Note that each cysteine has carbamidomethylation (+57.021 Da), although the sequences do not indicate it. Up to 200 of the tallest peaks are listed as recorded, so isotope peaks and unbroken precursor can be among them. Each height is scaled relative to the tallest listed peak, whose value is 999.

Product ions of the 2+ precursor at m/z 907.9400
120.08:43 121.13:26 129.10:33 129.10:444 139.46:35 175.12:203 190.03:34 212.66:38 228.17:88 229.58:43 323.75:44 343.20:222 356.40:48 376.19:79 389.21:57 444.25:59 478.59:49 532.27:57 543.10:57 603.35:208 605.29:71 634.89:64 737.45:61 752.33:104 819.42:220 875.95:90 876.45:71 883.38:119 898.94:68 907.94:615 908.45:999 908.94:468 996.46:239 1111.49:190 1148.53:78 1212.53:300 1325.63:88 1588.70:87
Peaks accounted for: 175.12 is y1 +R | 389.21 is y3 +VD | 605.29 is y5 +SE | 752.33 is y6 +M[Oxidation] | 883.38 is y7 +M | 996.46 is y8 +L | 1111.49 is y9 +D | 1212.53 is y10 +T | 1325.63 is y11 +L | 228.17 is b2 +VK | 343.20 is b3 +D | 603.35 is b5 +FL | 819.42 is b7 +TD | 532.27 is b9++ +LM | 1148.53 is y10-CH4SO | 898.94 is precursor-H2O++ | 907.94 is precursor++ | 376.19 is internal DFL | 120.08 is immonium F | 908.45 is precursor++ isotope | 908.94 is precursor++ 2nd isotope
Peptide: VKDFLTDLMM[Oxidation]SEVDR
Certainty: 90%
Not ruled out: VKDFLTDLM[Oxidation]MSEVDR (confidence 5%)
Modifications: oxidation on M10
Formula: C77H127N19O27S2
Bonds covered: 11 of 14
Organism: Homo sapiens
Observed mass: 1813.865 Da

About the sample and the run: Taxonomy: Homo sapiens. Cleavage enzyme: trypsin. Acquired with HCD fragmentation.